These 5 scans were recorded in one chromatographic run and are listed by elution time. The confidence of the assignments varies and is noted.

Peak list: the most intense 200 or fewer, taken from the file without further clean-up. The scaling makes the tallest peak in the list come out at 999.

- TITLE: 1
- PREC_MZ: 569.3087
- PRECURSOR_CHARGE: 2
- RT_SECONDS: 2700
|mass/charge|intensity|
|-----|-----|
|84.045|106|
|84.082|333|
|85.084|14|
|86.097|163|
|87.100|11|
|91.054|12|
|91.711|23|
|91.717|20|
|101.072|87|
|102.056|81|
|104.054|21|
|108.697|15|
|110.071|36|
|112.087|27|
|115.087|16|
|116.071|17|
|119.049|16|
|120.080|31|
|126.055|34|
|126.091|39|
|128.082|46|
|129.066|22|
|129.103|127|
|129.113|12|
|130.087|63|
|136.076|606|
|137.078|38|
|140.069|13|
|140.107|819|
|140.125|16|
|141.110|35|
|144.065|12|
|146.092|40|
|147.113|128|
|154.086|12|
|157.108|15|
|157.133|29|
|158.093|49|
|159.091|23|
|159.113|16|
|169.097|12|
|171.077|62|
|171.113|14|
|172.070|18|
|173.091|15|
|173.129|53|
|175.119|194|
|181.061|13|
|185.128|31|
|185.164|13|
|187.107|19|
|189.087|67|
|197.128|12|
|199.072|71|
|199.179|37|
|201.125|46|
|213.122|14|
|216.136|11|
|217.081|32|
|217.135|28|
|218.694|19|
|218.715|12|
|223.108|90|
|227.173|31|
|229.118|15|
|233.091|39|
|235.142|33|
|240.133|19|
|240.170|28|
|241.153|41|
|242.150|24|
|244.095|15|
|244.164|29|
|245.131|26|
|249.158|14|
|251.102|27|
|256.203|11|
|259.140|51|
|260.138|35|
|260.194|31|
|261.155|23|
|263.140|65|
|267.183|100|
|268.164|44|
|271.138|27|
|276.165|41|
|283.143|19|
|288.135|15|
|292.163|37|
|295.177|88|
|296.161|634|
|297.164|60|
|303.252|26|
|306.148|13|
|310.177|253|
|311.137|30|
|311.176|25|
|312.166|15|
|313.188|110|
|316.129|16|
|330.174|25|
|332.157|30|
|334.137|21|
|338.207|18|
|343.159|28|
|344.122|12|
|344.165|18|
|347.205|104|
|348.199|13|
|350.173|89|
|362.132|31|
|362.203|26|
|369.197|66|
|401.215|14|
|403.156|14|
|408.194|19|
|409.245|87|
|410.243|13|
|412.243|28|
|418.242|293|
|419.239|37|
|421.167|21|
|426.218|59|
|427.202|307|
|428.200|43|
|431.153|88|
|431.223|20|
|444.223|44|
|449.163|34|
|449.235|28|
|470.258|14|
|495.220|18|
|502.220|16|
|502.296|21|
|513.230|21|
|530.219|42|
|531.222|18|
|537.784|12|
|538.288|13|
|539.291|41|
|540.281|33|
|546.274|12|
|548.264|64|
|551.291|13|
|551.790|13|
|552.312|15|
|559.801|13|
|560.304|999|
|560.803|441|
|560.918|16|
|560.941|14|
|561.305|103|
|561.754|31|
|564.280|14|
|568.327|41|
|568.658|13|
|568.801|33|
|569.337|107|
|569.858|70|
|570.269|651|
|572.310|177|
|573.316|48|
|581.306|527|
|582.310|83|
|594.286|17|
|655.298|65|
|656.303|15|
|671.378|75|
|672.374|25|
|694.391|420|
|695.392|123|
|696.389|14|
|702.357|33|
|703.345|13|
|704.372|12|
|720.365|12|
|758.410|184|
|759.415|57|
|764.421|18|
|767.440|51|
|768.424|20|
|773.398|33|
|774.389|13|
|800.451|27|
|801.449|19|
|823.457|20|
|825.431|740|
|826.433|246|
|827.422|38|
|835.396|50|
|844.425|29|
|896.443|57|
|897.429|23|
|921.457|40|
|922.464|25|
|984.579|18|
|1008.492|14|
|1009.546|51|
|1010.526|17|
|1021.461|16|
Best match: QK[Propionyl]MLYAATR - highly likely, 90%
Peak annotations:
Imm-Q-NH3 84.045
Imm-L/I 86.097
Imm-L/I isotope 87.100
a1+ 101.072
Imm-M 104.054
Imm-R-NH3 112.087
Imm-R 129.113
Imm-Y 136.076
Imm-Y isotope 137.078
y1-H2O+ 157.108
y1-NH3+ 158.093
internal AT 173.091
y1+ 175.119
internal ML-CO 217.135
internal ML 245.131
y2-NH3+ 259.140
y2+ 276.165
b2-H2O+ 295.177
b2-NH3+ 296.161
b2-NH3+ isotope 297.164
internal YAA 306.148
b2+ 313.188
y3-NH3+ 330.174
y3+ 347.205
y4-NH3+ 401.215
internal MLY 408.194
y4+ 418.242
b3-H2O+ 426.218
b3-NH3+ 427.202
b4-NH3+ 540.281
precursor-H2O++ 560.304
precursor-H2O++ isotope 560.803
precursor-H2O++ 2nd isotope 561.305
y5-NH3+ 564.280
y5+ 581.306
y5+ isotope 582.310
y6+ 694.391
y6+ isotope 695.392
b5-NH3+ 703.345
b6-H2O+ 773.398
b6-NH3+ 774.389
y7+ 825.431
y7+ isotope 826.433
y8+ 1009.546

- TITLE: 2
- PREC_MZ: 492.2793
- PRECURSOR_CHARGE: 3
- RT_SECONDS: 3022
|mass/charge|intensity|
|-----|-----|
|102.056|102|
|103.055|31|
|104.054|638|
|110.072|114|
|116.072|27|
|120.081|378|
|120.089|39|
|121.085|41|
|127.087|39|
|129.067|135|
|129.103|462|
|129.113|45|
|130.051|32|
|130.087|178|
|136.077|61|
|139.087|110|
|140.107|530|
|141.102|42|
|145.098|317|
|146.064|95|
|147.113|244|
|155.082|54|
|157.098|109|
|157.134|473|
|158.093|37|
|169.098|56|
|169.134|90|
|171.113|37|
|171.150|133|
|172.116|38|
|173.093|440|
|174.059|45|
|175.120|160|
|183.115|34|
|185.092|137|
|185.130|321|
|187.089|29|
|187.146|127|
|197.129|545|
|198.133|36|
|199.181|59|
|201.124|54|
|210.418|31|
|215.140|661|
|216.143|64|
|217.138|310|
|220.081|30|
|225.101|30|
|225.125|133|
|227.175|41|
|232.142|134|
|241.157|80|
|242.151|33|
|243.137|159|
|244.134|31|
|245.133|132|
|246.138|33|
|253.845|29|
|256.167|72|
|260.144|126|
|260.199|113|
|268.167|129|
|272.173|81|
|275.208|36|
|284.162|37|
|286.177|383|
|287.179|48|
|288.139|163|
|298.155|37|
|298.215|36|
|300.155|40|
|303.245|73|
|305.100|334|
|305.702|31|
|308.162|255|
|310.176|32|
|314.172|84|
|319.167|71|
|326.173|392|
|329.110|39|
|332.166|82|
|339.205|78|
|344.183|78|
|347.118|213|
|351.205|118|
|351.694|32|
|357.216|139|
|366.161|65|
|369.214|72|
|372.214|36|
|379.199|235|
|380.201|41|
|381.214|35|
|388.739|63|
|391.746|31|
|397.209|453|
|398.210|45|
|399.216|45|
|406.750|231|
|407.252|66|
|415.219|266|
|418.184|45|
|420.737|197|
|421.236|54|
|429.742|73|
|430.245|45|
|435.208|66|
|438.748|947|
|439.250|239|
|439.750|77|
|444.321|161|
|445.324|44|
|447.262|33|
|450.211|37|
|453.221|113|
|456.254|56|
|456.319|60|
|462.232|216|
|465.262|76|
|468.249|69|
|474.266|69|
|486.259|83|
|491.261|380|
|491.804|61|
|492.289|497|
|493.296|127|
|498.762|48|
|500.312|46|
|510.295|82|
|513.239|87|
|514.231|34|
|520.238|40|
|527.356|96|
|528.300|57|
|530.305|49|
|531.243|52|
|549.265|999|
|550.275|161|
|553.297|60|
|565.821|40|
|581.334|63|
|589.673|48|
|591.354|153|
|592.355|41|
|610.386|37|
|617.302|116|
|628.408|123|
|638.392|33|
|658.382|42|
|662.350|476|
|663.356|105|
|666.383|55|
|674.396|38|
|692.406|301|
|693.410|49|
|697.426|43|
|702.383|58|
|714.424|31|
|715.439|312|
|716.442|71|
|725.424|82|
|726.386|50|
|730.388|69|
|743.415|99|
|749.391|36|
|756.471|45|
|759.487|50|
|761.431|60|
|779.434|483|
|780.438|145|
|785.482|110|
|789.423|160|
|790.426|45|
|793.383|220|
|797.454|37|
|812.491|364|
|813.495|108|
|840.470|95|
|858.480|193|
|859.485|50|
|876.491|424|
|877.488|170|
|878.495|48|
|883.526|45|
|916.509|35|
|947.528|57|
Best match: EITALAPSTM[Oxidation]K[Propionyl]IK - highly likely, 90%
Peak annotations:
a1+ 102.056
Imm-M 104.054
y1-H2O+ 129.103
y1-NH3+ 130.087
y1+ 147.113
a2+ 215.140
a2+ isotope 216.143
b2-H2O+ 225.125
b2+ 243.137
internal ALA 256.167
y2+ 260.199
internal ITA-H2O 268.167
internal ITA 286.177
internal ITA isotope 287.179
b3-H2O+ 326.173
b3+ 344.183
internal TALA 357.216
internal LAPS 369.214
y6-H2O++ 381.214
b4-H2O+ 397.209
b4-H2O+ isotope 398.210
y7-CH4SO++ 406.750
y7-CH4SO++ isotope 407.252
b4+ 415.219
y7-H2O++ 429.742
y7-H2O++ isotope 430.245
y7++ 438.748
y7++ isotope 439.250
y7++ 2nd isotope 439.750
y3+ 444.321
y3+ isotope 445.324
y8-H2O++ 465.262
y8++ 474.266
a5+ 500.312
b5-H2O+ 510.295
y4-CH4SO+ 527.356
b5+ 528.300
b6-H2O+ 581.334
y4+ 591.354
y4+ isotope 592.355
internal PSTM[Oxidation]K[Propionyl] 617.302
y5-CH4SO+ 628.408
y5-H2O+ 674.396
y5+ 692.406
y5+ isotope 693.410
y6-CH4SO+ 715.439
y6-CH4SO+ isotope 716.442
internal PSTM[Oxidation]K[Propionyl]I 730.388
y6-H2O+ 761.431
y6+ 779.434
y6+ isotope 780.438
y7-CH4SO+ 812.491
y7-CH4SO+ isotope 813.495
y7-H2O+ 858.480
y7-H2O+ isotope 859.485
y7+ 876.491
y7+ isotope 877.488
y7+ 2nd isotope 878.495
y8-CH4SO+ 883.526
y8+ 947.528

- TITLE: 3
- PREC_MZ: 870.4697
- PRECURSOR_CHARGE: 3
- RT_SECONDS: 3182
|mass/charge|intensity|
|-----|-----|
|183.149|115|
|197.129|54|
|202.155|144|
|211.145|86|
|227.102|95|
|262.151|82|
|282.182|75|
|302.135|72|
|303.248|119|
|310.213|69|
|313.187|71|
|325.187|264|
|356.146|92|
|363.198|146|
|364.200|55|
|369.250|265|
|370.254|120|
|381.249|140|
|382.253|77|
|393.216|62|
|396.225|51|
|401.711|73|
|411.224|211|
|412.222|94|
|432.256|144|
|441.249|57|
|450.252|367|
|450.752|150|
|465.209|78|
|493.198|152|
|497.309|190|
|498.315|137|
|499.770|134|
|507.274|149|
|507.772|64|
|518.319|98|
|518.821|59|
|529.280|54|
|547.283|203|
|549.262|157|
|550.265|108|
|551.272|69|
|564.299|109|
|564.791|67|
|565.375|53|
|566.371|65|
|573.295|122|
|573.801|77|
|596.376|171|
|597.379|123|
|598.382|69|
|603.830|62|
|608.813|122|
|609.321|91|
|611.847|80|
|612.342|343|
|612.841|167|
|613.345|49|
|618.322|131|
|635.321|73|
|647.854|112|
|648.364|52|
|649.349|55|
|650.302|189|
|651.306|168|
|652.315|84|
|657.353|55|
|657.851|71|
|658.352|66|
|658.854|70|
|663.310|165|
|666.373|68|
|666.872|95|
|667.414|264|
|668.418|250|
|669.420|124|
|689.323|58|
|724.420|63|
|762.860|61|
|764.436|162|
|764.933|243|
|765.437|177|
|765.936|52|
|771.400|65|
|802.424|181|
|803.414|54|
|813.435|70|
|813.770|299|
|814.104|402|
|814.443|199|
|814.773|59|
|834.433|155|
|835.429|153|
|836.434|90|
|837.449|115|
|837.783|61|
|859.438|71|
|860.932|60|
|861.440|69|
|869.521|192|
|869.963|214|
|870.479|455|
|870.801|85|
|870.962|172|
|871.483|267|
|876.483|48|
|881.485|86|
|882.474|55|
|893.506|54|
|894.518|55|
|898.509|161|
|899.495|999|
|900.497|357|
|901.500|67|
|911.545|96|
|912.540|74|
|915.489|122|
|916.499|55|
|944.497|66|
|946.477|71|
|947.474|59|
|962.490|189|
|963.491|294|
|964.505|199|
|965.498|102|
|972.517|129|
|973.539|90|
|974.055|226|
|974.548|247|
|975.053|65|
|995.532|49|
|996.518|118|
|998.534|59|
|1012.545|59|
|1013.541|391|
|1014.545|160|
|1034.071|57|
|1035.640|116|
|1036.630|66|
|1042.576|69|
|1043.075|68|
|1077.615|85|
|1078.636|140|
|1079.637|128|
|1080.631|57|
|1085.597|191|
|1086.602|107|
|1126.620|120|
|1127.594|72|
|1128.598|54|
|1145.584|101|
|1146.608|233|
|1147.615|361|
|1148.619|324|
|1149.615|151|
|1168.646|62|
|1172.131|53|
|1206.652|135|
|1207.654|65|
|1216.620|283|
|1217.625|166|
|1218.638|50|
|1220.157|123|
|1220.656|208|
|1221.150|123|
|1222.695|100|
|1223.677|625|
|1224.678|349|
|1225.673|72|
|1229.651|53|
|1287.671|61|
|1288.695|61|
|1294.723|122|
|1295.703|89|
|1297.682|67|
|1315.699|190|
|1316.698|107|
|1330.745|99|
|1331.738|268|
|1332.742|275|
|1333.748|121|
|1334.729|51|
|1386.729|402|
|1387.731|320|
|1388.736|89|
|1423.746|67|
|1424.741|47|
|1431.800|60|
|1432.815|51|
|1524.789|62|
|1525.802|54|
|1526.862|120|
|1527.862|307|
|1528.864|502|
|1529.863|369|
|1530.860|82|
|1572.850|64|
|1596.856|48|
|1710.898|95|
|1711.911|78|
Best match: VAPEEHPVLLTEAPLNPK[Carbamidomethyl]ANREK - more likely than not, 65%
Peak annotations:
internal APL 282.182
internal TEA 302.135
internal PVL 310.213
internal PLN 325.187
internal PEE 356.146
y6-NH3++ 393.216
internal APLN 396.225
internal EAPL 411.224
y3+ 432.256
y7-H2O++ 441.249
y7++ 450.252
y7++ isotope 450.752
internal PEEH 493.198
y8++ 507.274
y8++ isotope 507.772
y4-NH3+ 529.280
y10-NH3++ 603.830
y10++ 612.342
y10++ isotope 612.841
y10++ 2nd isotope 613.345
y11++ 647.854
b12-H2O++ 649.349
b6+ 663.310
internal PEEHPV 689.323
y21+++ 813.770
y21+++ isotope 814.104
y21+++ 2nd isotope 814.443
y21+++ 3rd isotope 814.773
y22+++ 837.449
y22+++ isotope 837.783
b8+ 859.438
y7-H2O+ 881.485
y7-NH3+ 882.474
y7+ 899.495
y7+ isotope 900.497
y7+ 2nd isotope 901.500
b9+ 972.517
y17++ 974.055
y8-H2O+ 995.532
y8-NH3+ 996.518
y8+ 1013.541
y8+ isotope 1014.545
y18-NH3++ 1034.071
y18++ 1042.576
y18++ isotope 1043.075
b10+ 1085.597
b10+ isotope 1086.602
y9+ 1126.620
b11-H2O+ 1168.646
y10-NH3+ 1206.652
y10-NH3+ isotope 1207.654
y21++ 1220.157
y21++ isotope 1220.656
y21++ 2nd isotope 1221.150
y10+ 1223.677
y10+ isotope 1224.678
y10+ 2nd isotope 1225.673
y11+ 1294.723
b12-H2O+ 1297.682
b12+ 1315.699
b12+ isotope 1316.698
b13+ 1386.729
b13+ isotope 1387.731
b13+ 2nd isotope 1388.736
y12+ 1423.746
y12+ isotope 1424.741
y13+ 1524.789
y13+ isotope 1525.802
b15+ 1596.856
b16+ 1710.898
b16+ isotope 1711.911

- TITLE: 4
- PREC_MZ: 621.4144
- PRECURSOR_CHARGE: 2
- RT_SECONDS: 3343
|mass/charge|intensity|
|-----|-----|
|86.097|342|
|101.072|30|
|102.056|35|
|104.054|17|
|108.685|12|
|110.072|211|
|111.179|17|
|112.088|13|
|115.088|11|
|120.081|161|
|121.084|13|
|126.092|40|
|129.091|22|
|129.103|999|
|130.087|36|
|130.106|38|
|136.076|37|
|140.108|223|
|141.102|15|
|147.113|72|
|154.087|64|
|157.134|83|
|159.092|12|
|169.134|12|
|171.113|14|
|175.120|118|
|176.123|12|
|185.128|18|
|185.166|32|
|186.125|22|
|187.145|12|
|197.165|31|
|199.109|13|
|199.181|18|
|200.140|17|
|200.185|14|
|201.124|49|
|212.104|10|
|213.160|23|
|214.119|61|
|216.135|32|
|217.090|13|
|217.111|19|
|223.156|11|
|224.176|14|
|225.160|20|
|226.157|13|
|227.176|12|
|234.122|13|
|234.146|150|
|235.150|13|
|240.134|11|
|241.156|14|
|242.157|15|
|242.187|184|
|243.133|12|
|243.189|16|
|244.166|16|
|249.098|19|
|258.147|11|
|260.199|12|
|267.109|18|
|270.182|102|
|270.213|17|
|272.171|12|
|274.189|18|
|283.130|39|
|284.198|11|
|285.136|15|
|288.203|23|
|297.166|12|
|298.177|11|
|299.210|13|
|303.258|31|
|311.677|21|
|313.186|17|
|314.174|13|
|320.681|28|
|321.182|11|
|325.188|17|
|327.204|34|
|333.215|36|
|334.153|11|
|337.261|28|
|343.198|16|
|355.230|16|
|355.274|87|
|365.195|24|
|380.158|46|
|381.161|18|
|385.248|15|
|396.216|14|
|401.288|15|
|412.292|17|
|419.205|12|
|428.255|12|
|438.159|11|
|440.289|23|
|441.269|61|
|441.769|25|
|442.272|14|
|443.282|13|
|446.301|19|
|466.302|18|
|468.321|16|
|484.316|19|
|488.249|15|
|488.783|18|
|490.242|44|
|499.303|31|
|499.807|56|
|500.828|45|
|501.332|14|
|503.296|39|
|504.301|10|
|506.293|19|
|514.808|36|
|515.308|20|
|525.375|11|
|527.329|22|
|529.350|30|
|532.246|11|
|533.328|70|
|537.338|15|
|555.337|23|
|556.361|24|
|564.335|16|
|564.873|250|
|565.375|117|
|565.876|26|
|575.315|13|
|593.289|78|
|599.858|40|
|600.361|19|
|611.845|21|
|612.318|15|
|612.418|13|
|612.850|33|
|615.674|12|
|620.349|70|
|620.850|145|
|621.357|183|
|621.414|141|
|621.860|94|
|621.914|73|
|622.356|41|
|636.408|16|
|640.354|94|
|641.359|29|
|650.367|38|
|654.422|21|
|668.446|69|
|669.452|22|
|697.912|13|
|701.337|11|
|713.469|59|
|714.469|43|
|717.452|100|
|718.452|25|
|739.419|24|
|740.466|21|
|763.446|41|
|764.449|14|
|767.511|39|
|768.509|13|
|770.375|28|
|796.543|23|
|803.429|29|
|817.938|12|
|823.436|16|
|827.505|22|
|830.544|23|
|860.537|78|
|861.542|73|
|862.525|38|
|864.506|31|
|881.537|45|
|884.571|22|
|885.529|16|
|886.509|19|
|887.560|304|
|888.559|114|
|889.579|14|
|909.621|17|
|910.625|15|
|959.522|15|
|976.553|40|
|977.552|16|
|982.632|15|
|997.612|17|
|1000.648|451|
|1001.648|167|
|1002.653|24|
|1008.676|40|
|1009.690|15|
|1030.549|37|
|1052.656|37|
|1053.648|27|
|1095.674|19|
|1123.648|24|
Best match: IKLGLK[Propionyl]SLVSK - about even, 45%; else IKLGIK[Propionyl]SLVSK - about even, 45%
Peak annotations, assuming the first:
Imm-L/I 86.097
y1-H2O+ 129.103
y1-NH3+ 130.087
y1-H2O+ isotope 130.106
y1+ 147.113
y2-H2O+ 216.135
b2-H2O+ 224.176
b2-NH3+ 225.160
y2+ 234.146
y2+ isotope 235.150
b2+ 242.187
b2+ isotope 243.189
internal LGL 284.198
internal KLG 299.210
y3+ 333.215
b3-H2O+ 337.261
b3+ 355.274
internal LK[Propionyl]S 385.248
b4+ 412.292
y4+ 446.301
internal LGLK[Propionyl] 468.321
internal K[Propionyl]SLV 484.316
y9++ 500.828
y9++ isotope 501.332
b5+ 525.375
y5+ 533.328
y10-NH3++ 556.361
y10++ 564.873
y10++ isotope 565.375
y10++ 2nd isotope 565.876
precursor-H2O++ 612.418
precursor++ 621.414
precursor++ isotope 621.914
y6+ 717.452
y6+ isotope 718.452
b7+ 796.543
y7+ 830.544
y8+ 887.560
y8+ isotope 888.559
b8+ 909.621
b8+ isotope 910.625
y9-H2O+ 982.632
y9+ 1000.648
y9+ isotope 1001.648
y9+ 2nd isotope 1002.653
b9+ 1008.676

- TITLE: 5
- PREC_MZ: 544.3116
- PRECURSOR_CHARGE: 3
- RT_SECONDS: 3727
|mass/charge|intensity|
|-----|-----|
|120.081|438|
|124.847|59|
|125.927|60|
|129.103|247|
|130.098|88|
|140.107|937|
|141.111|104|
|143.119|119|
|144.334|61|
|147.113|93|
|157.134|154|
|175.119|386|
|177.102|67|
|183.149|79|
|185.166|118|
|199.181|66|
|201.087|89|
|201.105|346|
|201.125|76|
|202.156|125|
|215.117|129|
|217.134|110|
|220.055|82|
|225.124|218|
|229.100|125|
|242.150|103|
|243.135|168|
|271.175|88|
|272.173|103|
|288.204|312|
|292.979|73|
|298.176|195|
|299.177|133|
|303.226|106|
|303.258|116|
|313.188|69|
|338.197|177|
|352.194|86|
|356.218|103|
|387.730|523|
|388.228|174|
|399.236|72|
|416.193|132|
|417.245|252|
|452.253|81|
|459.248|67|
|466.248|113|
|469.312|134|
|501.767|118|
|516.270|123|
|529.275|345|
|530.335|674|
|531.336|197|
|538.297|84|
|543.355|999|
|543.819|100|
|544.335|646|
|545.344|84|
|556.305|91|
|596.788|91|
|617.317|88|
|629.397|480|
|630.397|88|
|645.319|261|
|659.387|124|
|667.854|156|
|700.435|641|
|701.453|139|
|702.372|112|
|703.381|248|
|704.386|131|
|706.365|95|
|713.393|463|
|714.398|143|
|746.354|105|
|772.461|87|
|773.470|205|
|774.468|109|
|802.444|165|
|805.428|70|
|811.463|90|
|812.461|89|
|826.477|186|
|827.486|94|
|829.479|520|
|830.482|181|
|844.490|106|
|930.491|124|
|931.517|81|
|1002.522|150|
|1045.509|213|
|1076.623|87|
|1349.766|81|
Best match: K[Propionyl]GGKEFVEAVLELR - about even, 60%; else KGGK[Propionyl]EFVEAVLELR - less likely, 25%
Peak annotations, assuming the first:
Imm-F 120.081
a1+ 157.134
y1+ 175.119
b2-NH3+ 225.124
b2+ 242.150
a3+ 271.175
y2+ 288.204
b6++ 352.194
internal LEL 356.218
y3-H2O+ 399.236
y3+ 417.245
b8++ 466.248
b9++ 501.767
y4+ 530.335
y4+ isotope 531.336
b5+ 556.305
y5+ 629.397
y5+ isotope 630.397
y6+ 700.435
b6+ 703.381
b6+ isotope 704.386
b7+ 802.444
y7-H2O+ 811.463
y7-H2O+ isotope 812.461
y7+ 829.479
y7+ isotope 830.482
b9+ 1002.522

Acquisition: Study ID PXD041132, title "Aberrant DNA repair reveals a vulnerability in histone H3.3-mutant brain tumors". Sampled organism(s): Homo sapiens. Total extracts run on SDS-PAGE; histone and SNAP-H3.3 bands excised, propionylated, trypsin digested, C8 StageTip cleaned; C18 nanoLC 50-min gradient, Q Exactive HF DDA top10. Conditions of this sample: strain: U2OS; material: cells (histone gel bands from total extract). The protein sample was treated with trypsin for digestion. Mass spectrometer: Q Exactive HF. Fragmentation method: HCD.